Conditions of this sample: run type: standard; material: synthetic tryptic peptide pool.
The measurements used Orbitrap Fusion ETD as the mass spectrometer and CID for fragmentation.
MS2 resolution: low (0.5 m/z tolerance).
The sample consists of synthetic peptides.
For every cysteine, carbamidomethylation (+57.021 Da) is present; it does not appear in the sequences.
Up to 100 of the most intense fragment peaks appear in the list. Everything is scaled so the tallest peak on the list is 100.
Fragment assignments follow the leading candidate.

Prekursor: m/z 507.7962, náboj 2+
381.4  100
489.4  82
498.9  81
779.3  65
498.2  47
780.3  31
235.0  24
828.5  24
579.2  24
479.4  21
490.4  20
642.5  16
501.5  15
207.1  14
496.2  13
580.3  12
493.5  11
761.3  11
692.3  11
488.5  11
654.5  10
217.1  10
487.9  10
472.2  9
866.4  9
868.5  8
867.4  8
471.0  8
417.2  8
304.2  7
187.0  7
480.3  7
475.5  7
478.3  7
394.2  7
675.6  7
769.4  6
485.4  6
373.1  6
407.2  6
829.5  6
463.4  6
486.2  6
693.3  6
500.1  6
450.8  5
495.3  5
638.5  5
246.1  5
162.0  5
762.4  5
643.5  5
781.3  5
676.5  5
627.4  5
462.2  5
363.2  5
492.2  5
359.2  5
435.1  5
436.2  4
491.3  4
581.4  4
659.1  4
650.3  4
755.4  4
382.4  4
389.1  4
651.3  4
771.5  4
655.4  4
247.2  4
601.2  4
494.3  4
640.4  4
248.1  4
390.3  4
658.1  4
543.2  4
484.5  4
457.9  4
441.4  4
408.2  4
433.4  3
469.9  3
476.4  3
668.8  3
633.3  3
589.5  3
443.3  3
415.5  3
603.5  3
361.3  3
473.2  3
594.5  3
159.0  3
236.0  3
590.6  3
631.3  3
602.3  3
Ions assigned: 498.9 prec-H2O++ | 828.5 y_8 | 479.4 y_9++ | 642.5 y_6 | 472.2 y_4 | 868.5 b_9 | 187.0 b_2 | 769.4 b_8 | 373.1 b_4 | 829.5 y_8 iso1 | 246.1 y_2 | 643.5 y_6 iso1 | 359.2 y_3 | 771.5 y_7 | 543.2 b_6 | 473.2 y_4 iso1 | 159.0 a_2
ID: GEGEGLLIVK (99%)
Formula: C45H79N11O15
Calculated mass: 1013.5757 Da
Precursor error: +2.1 ppm